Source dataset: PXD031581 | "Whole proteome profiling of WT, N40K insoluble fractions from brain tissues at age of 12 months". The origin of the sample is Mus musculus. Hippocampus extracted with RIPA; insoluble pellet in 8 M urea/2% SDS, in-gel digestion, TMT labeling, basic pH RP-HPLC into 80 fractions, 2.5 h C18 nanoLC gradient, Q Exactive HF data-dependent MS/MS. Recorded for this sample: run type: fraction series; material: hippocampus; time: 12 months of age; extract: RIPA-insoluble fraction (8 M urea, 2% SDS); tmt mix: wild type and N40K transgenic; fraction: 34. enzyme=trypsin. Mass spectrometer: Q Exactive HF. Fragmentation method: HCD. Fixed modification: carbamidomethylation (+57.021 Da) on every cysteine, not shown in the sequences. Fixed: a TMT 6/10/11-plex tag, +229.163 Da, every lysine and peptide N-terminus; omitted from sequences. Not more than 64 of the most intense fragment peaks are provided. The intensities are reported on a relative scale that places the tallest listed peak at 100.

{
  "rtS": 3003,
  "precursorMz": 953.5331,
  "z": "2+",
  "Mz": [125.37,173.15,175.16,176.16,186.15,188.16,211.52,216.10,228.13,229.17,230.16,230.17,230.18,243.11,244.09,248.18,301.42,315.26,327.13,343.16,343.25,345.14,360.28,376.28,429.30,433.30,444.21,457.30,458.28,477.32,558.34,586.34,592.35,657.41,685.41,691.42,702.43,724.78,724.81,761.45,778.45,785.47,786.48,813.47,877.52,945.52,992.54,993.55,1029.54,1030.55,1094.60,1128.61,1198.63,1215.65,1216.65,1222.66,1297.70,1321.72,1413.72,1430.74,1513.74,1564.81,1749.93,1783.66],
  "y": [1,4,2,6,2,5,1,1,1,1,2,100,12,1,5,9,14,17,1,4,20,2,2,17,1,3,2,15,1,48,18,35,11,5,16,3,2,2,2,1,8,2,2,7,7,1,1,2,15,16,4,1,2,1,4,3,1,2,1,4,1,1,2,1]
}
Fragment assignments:
376.28: y1
477.32: y2
592.35: y3
691.42: y4
778.45: y5
877.52: y6
992.54: y7
343.25: b1
457.30: b2
586.34: b3
685.41: b4
813.47: b5
1029.54: b7
1128.61: b8
1215.65: b9
315.26: a1
429.30: a2
558.34: a3
657.41: a4
785.47: a5
216.10: int. NE-CO
228.13: int. VQ
244.09: int. NE
327.13: int. QTD-H2O
343.16: int. NEV
345.14: int. QTD
444.21: int. VQTD
230.17: tag ion
1030.55: b7 iso1
Best hit: INEVQTDVSVDTK
Match probability: 0.99
PTMs: only the fixed ones
Share of listed intensity explained: 78%
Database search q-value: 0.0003
Protein: Twinfilin-1 (Twf1, Q91YR1)
Species: Mus musculus